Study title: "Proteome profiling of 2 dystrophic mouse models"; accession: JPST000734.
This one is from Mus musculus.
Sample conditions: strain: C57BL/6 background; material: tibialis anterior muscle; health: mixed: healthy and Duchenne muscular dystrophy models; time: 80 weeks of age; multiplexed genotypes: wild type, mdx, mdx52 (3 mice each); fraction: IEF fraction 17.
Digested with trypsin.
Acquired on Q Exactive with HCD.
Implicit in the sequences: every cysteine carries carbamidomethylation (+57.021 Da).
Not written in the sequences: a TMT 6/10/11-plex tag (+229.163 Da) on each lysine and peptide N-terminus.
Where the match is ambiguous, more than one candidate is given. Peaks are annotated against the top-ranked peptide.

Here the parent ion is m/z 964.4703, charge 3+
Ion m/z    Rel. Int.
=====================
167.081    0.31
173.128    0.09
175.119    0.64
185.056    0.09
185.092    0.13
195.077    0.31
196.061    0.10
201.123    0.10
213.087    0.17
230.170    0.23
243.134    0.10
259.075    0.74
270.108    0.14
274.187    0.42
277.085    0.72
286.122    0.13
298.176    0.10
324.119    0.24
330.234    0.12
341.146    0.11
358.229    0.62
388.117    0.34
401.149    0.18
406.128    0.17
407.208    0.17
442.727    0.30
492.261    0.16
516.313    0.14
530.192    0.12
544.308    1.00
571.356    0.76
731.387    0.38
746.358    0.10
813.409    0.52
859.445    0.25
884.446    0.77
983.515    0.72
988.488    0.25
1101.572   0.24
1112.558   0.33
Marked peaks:
  175.12 y1
  274.19 y2
  571.36 y5
  731.39 y6
  859.45 y7
  988.49 y8
  1101.57 y9
  358.23 b1
  544.31 b2
  813.41 b5
  884.45 b6
  983.52 b7
  1112.56 b8
  330.23 a1
  516.31 a2
  167.08 int. PS-H2O
  173.13 int. TV-CO
  185.09 int. PS
  201.12 int. TV
  243.13 int. LE
  259.08 int. EM[Oxidation]-H2O
  270.11 int. PGD
  277.09 int. EM[Oxidation]
  298.18 int. PSI
  341.15 int. PGDA
  230.17 intact tag
Proposed sequence: QWPGDAVEMEM[Oxidation]ATVLEQCPSIVR
Estimated confidence: 0.55
Other possibilities: QWPGDAVEM[Oxidation]EMATVLEQCPSIVR [0.45]
Positional isomers that this scan does not fully resolve.
Measured neutral mass: 2890.389 Da